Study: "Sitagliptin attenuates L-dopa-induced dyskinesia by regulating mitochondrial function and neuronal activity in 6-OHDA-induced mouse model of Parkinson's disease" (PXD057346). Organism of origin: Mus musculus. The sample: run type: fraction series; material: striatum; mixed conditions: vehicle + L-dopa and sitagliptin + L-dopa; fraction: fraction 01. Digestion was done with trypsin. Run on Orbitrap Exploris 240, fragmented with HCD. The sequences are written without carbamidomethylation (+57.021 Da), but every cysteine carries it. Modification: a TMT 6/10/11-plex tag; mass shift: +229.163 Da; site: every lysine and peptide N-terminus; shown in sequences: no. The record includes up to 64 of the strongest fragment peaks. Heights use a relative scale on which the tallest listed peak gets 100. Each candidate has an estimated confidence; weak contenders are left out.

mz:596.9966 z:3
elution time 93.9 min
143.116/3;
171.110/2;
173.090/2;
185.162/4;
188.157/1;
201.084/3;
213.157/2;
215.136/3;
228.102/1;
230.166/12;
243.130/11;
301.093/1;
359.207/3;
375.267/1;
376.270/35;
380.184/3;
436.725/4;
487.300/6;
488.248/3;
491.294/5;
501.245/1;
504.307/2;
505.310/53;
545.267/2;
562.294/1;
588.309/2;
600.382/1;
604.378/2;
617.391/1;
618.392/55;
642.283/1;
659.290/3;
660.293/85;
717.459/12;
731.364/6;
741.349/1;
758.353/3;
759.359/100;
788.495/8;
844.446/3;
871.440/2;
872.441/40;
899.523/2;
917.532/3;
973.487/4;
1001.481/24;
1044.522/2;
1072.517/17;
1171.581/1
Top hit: EEGDVLEAVLEK (0.99)
Calculated monoisotopic mass: 1787.9922 Da | From protein: Reticulon-3 (Rtn3, Q9ES97) | Position in protein: 617-628 | Taxon: Mus musculus | Observed mass: 1787.968 Da | Stretches of unproven order: none
Fragment ions: int. AV-CO (143.12); int. AV (171.11); int. EA-CO (173.09); int. VL-CO (185.16); int. EA (201.08); int. VL (213.16); int. LE-CO (215.14); whole tag (230.17); int. LE (243.13); b1 (359.21); y1 (376.27); y2-H2O (487.30); b2 (488.25); y2 (505.31); b3 (545.27); y3-H2O (600.38); y3 (618.39); b4-H2O (642.28); b4 (660.29); y4 (717.46); a5 (731.36); b5-H2O (741.35); b5 (759.36); y5 (788.50); a6 (844.45); b6 (872.44); y6-H2O (899.52); y6 (917.53); a7 (973.49); b7 (1001.48); a8 (1044.52); b8 (1072.52); b9 (1171.58)